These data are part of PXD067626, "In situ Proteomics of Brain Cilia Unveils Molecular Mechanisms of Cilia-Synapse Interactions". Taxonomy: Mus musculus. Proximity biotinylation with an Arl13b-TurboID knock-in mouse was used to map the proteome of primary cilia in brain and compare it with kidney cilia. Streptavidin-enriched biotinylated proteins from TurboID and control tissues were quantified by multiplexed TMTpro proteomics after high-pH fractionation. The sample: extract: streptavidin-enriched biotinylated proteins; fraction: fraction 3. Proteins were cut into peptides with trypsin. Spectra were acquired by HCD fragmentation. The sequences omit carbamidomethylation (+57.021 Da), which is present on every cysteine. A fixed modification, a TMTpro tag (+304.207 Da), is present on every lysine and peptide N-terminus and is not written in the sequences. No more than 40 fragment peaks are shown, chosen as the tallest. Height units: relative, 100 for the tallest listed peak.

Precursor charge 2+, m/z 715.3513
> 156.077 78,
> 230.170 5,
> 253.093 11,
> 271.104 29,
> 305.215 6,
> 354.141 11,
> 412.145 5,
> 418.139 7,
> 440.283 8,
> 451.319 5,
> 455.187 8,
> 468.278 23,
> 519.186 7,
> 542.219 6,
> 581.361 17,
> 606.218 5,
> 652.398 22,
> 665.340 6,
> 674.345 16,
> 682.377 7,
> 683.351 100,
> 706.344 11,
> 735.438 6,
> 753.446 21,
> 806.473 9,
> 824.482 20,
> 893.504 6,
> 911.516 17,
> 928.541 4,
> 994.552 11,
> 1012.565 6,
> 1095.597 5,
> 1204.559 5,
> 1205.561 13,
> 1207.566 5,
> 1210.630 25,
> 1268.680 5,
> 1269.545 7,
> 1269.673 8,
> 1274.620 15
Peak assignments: 156.077 is y(1) +H | 271.104 is y(2) +D | 418.139 is y(3) +M(ox) | 519.186 is y(4) +T | 606.218 is y(5) +S | 468.278 is b(1) +Y | 581.361 is b(2) +L | 652.398 is b(3) +A | 753.446 is b(4) +T | 824.482 is b(5) +A | 911.516 is b(6) +S | 1012.565 is b(7) +T | 1274.620 is b(9) +M(ox)D | 253.093 is y(2)-18 | 354.141 is y(3)-64 | 455.187 is y(4)-64 | 542.219 is y(5)-64 | 735.438 is b(4)-18 | 806.473 is b(5)-18 | 893.504 is b(6)-18 | 994.552 is b(7)-18 | 1095.597 is b(8)-64 | 1210.630 is b(9)-64 | 440.283 is a(1) | 683.351 is parent-64^2+ | 706.344 is parent-18^2+ | 305.215 is cleaved tag
Call: YLATASTM(ox)DH - very high
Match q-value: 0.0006 | Protein match: Myelin basic protein (Mbp, P04370) | Protein's organism: Mus musculus | Termini: one end was not made by the enzyme | Order not shown by the fragments: none